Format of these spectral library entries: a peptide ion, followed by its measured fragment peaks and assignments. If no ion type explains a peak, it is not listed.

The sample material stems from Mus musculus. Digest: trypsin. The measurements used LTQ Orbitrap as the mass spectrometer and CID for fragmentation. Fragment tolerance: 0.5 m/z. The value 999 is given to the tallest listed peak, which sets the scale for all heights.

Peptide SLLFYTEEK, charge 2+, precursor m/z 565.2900
173.12  169 (a2)
201.09  214 (b2)
314.29  204 (b3)
433.39  74 (a4)
461.38  230 (b4)
465.43  429 (y7^2)
506.46  207 (y4)
507.55  82 (y4 13C)
521.93  84 (y8^2)
556.47  638 (prec-18^2)
669.41  625 (y5)
670.36  148 (y5 13C)
816.47  866 (y6)
817.50  266 (y6 13C)
929.54  999 (y7)
930.53  408 (y7 13C)
ID confidence: very strong, 99%